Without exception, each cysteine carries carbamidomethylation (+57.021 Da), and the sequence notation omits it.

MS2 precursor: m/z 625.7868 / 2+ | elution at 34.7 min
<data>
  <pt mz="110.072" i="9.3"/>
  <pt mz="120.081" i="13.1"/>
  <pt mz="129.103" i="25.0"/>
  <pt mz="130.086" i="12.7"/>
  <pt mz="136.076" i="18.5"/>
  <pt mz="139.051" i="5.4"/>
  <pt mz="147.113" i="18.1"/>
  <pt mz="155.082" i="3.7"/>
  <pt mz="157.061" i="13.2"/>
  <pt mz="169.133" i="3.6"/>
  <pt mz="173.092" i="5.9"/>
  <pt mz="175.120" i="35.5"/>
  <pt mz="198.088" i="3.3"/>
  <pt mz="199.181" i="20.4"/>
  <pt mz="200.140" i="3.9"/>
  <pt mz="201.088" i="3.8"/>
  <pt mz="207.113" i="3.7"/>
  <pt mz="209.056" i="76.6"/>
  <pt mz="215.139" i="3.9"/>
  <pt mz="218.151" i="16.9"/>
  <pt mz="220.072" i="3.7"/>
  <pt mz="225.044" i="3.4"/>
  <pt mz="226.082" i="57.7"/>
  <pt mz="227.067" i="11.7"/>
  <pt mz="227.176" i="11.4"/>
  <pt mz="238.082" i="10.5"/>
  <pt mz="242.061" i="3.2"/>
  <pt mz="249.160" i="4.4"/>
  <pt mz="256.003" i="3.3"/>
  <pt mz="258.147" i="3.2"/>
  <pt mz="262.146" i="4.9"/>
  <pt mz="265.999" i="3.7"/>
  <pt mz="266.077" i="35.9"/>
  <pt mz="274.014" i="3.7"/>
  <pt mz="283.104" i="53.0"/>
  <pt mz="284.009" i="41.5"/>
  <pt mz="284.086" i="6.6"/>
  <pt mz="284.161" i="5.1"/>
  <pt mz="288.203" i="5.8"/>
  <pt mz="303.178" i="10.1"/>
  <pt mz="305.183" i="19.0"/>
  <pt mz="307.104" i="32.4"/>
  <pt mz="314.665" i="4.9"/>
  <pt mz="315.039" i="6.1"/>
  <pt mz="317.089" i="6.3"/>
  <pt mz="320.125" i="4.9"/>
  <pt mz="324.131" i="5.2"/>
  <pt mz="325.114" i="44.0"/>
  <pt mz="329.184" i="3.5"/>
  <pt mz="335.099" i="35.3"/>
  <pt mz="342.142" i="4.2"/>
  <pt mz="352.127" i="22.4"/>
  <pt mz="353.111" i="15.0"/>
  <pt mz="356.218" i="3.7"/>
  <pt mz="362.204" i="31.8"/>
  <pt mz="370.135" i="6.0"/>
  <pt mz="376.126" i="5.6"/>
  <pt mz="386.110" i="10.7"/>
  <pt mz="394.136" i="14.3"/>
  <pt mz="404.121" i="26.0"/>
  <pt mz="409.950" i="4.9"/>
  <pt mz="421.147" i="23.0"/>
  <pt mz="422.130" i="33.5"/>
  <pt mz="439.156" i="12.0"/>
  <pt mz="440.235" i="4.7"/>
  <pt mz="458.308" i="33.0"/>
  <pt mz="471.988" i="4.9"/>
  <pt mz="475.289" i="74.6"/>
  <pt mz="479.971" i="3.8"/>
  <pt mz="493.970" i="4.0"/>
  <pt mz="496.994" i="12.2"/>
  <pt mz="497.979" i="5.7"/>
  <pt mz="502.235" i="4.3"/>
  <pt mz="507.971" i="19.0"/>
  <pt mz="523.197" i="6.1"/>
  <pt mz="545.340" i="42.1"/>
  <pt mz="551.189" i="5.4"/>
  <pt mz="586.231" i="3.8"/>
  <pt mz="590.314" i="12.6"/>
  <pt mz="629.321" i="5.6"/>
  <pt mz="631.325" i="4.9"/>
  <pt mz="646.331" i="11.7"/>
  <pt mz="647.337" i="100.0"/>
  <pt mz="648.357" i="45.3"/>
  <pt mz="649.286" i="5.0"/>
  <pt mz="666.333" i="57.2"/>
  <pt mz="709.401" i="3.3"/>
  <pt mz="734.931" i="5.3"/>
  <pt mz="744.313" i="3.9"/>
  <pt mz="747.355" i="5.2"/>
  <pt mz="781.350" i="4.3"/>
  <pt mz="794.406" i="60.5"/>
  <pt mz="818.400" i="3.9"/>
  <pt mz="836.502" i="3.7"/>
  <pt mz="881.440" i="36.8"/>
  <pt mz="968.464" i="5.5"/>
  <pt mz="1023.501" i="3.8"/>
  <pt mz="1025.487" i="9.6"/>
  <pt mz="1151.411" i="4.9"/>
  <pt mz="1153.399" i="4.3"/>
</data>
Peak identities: 120.08 immonium F, 129.10 y1-H2O, 130.09 y1-NH3, 147.11 y1, 198.09 a2, 200.14 y2-H2O, 209.06 b2-NH3, 218.15 y2, 226.08 b2, 258.15 internal LGS, 266.08 b3-NH3, 283.10 b3, 305.18 y3, 320.13 internal FGD, 329.18 internal LGSA, 342.14 a4, 352.13 b4-H2O, 353.11 b4-NH3, 362.20 y4, 370.14 b4, 439.16 b5-H2O, 475.29 y5, 586.23 b6-H2O, 590.31 y6, 629.32 y7-H2O, 647.34 y7, 794.41 y8, 881.44 y9, 968.46 y10, 1025.49 y11
Best match: [-17.0265]-QNGSSFGDLGSAK, 0.99
Chemical formula: C52H79N15O21 | Theoretical neutral mass: 1249.5575 Da | Error: +1.2 ppm | Bond coverage: 11 of 12 | Protein: Arf-GAP domain and FG repeat-containing protein 2 (AGFG2, O95081)

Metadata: Sample origin: Homo sapiens. Fragmented by HCD.